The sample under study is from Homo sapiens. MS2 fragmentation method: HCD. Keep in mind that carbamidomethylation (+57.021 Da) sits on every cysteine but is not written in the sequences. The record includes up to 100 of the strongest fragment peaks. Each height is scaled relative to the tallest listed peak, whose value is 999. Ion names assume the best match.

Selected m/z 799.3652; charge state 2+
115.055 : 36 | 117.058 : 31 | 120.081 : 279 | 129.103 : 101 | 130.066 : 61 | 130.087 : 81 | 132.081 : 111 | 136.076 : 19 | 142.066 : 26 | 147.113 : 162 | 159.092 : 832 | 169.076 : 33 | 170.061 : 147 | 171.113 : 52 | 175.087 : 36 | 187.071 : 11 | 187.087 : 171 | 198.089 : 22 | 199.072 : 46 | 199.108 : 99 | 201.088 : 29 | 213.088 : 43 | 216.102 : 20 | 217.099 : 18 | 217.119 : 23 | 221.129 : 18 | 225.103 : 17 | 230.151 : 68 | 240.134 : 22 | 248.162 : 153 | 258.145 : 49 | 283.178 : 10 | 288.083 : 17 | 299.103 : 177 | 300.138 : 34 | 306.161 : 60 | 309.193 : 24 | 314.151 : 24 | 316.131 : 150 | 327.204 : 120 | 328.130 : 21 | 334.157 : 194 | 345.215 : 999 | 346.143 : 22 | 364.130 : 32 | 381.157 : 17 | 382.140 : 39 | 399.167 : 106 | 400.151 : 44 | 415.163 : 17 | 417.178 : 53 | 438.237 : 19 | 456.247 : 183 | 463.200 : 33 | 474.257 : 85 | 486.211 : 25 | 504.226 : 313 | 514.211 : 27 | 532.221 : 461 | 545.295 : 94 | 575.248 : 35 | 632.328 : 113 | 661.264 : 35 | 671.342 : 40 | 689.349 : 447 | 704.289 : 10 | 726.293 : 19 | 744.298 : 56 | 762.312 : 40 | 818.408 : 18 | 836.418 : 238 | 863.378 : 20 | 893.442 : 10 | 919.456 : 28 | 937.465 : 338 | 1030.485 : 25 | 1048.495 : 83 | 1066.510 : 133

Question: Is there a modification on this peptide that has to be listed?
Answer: Yes. Mods: cyclisation to pyroglutamate on the N-terminus.

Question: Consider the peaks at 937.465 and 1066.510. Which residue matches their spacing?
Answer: The gap is 129.045, which matches glutamate (E), residue mass 129.043.

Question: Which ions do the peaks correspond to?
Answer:
- y1 +K, 147.11
- y2 +T, 248.16
- y3 +P, 345.22
- y4 +E, 474.26
- y5 +A, 545.30
- y6 +S, 632.33
- y7 +G, 689.35
- y8 +F, 836.42
- y9 +T, 937.47
- y10 +E, 1066.51
- b2 +(pyro)-QS, 199.07
- b3 +F, 346.14
- b4 +W, 532.22
- b5 +E, 661.26
- b6 +T, 762.31
- y1-18, 129.10
- y1-17, 130.09
- y2-18, 230.15
- y3-18, 327.20
- y4-18, 456.25
- y7-18, 671.34
- y8-18, 818.41
- y9-18, 919.46
- y10-18, 1048.50
- b3-18, 328.13
- b4-18, 514.21
- b6-18, 744.30
- a4, 504.23
- int. PT-28, 171.11
- int. PT, 199.11
- int. AE, 201.09
- int. FW-28, 306.16
- int. WE, 316.13
- int. FW, 334.16
- int. WET-18, 399.17
- int. WET, 417.18
- int. FWE, 463.20
- imm. F, 120.08
- imm. W, 159.09

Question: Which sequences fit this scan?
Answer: {"(pyro)-QSFWETFGSAEPTK": "99%"}

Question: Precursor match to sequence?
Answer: The calculated value is m/z 799.3621, and the resulting error is +3.9 ppm.